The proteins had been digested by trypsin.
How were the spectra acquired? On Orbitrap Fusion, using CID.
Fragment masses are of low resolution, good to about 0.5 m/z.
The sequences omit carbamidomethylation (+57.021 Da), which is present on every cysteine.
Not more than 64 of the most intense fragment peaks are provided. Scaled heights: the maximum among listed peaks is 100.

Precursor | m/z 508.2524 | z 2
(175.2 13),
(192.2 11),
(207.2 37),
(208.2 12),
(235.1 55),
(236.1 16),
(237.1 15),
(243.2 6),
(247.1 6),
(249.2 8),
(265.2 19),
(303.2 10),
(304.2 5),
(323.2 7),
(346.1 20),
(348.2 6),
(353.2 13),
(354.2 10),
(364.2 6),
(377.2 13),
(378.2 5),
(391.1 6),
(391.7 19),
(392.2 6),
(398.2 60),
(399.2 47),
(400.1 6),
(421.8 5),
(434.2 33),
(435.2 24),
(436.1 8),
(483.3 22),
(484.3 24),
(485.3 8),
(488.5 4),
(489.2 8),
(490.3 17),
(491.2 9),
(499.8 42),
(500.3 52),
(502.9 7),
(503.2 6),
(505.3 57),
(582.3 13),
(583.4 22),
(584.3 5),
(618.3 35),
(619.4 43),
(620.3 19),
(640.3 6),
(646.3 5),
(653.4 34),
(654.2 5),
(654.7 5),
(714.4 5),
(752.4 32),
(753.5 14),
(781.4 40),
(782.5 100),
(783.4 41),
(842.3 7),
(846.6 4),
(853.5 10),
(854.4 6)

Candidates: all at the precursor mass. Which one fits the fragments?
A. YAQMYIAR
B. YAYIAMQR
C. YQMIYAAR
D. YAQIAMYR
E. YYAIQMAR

YAYIAMQR, option B.

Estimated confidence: firm, 99%
Ion assignments:
- 175.2: y1 +R
- 303.2: y2 +Q
- 434.2: y3 +M
- 505.3: y4 +A
- 618.3: y5 +I
- 781.4: y6 +Y
- 391.7: y6²⁺
- 235.1: b2 +YA
- 398.2: b3 +Y
- 582.3: b5 +IA
- 207.2: a2
- 483.3: a4